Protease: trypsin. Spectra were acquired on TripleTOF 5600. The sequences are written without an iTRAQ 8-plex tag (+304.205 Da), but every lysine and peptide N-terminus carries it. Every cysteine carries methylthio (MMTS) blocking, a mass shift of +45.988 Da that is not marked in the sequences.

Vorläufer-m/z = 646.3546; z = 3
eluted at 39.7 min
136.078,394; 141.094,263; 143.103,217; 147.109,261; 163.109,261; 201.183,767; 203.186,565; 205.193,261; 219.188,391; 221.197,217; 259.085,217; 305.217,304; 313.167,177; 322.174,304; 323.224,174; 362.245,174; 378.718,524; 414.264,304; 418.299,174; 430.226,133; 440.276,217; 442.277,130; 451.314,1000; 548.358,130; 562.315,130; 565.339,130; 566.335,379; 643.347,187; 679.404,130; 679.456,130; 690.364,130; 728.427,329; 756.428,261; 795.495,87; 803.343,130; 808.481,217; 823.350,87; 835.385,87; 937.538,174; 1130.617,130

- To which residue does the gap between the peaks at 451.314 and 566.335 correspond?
  The distance between the peaks is 115.021, which fits the residue mass of aspartate (D), 115.027.

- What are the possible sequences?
  - HSNLMLEELDK [0.98]

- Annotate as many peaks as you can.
  * 451.314 = y1
* 566.335 = y2
* 808.481 = y4
* 442.277 = b1
* 643.347 = b3
* 322.174 = b3^2
* 756.428 = b4
* 378.718 = b4^2
* 313.167 = b3-H2O^2